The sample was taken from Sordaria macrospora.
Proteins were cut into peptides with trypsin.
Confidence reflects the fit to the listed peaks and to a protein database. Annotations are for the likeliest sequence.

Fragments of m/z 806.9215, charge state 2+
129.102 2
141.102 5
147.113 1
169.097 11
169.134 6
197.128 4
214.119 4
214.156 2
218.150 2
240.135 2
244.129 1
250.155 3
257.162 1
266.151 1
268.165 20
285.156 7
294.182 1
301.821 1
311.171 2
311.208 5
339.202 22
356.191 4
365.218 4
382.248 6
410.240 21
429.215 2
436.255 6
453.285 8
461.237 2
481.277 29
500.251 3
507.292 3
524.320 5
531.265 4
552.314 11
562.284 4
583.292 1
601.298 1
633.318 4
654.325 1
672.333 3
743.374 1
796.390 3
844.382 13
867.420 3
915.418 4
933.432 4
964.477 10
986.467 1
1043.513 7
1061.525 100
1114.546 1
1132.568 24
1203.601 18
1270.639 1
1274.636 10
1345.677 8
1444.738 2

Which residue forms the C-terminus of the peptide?
Lysine [K].

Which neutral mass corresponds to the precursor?
M = (m/z − 1.00728) × 2 = 1611.828 Da.

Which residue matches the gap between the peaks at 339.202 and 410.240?
The peaks are 71.038 apart, matching alanine (A) with residue mass 71.037.

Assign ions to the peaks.
147.113 [y1 +K]; 218.150 [y2 +A]; 461.237 [y5 +AGD]; 562.284 [y6 +T]; 633.318 [y7 +A]; 796.390 [y8 +Y]; 867.420 [y9 +A]; 964.477 [y10 +P]; 1061.525 [y11 +P]; 531.265 [y11(2+)]; 1132.568 [y12 +A]; 1203.601 [y13 +A]; 1274.636 [y14 +A]; 1345.677 [y15 +A]; 1444.738 [y16 +V]; 169.097 [b2 +AP]; 268.165 [b3 +V]; 339.202 [b4 +A]; 410.240 [b5 +A]; 481.277 [b6 +A]; 552.314 [b7 +A]; 129.102 [y1-18]; 1043.513 [y11-18]; 1114.546 [y12-18]; 250.155 [b3-18]; 141.102 [a2]; 311.208 [a4]; 453.285 [a6]; 524.320 [a7]; 169.134 [int(PV-28)]; 197.128 [int(PV)]; 214.119 [int(AAA)]; 240.135 [int(AAP)]; 244.129 [int(ATA)]; 266.151 [int(APP)]; 285.156 [int(AAAA)]; 311.171 [int(AAAP)]; 429.215 [int(PPAY)]; 500.251 [int(PPAYA)]; 601.298 [int(PPAYAT)]

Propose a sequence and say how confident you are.
APVAAAAPPAYATAGDAK
Conf.: very high, 99%
Next best: -

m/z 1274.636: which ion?
The peak at m/z 1274.636 comes from y14, that is, the last 14 residues (AAAPPAYATAGDAK), charge 1+.

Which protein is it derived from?
PH domain-containing protein (SMACR_06313, A0A8S9A2Y7), residues 475 to 492.

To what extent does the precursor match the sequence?
The theoretical m/z is 806.9201, which gives an error of +1.7 ppm.

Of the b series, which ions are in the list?
b2, b3, b4, b5, b6 and b7.